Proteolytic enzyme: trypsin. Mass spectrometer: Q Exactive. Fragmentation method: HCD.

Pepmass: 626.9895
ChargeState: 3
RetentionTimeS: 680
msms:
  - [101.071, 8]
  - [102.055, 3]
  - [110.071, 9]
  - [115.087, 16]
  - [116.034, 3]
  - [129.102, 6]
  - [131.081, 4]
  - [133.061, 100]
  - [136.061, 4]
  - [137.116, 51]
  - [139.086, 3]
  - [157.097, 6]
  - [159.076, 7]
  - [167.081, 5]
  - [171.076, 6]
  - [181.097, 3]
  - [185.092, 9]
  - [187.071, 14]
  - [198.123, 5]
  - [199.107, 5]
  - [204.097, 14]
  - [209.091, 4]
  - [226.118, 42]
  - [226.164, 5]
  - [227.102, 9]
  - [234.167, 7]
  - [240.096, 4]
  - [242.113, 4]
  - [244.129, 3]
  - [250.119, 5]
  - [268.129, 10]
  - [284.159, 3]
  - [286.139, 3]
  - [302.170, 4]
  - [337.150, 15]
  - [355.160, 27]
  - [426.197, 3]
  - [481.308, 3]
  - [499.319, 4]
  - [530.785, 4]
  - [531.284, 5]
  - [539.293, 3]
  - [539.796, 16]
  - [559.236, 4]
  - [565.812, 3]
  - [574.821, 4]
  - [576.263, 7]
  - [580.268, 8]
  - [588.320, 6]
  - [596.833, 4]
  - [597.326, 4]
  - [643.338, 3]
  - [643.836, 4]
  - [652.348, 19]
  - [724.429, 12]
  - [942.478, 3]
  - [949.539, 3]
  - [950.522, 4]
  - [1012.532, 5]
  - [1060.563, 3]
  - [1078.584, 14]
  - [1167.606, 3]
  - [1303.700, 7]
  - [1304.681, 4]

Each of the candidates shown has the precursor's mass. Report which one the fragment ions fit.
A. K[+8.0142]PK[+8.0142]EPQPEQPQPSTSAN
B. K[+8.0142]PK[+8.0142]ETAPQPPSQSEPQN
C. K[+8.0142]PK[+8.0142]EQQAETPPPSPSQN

A fits best.

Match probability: 99%
Fragment assignments: y(1) at 133.061 | int PQ at 226.118 | int EPQ at 355.160 | b(11)++ at 652.348 | b(9)++ at 539.796 | int EPQ-H2O at 337.150 | y(2)-NH3 at 187.071 | y(2) at 204.097 | b(9) at 1078.584 | b(6) at 724.429 | int PST-H2O at 268.129 | int EP at 227.102 | int PS at 185.092 | immonium Q at 101.071 | int PQPEQ at 580.268 | y(6) at 576.263 | b(11) at 1303.700 | int SA at 159.076 | b(2) at 234.167 | int PS-CO at 157.097 | b(10)++ at 588.320 | int PS-H2O at 167.081 | int PQ-CO at 198.123 | b(9)-NH3++ at 531.284 | int EP-CO at 199.107 | int EP-H2O at 209.091 | b(4) at 499.319 | int SA-CO at 131.081 | b(11)-NH3++ at 643.836 | b(8) at 950.522 | y(6)-NH3 at 559.236 | b(9)-H2O++ at 530.785 | b(9)-H2O at 1060.563 | b(4)-H2O at 481.308 | y(1)-NH3 at 116.034 | int PST at 286.139 | immonium E at 102.055 | b(11)-H2O++ at 643.338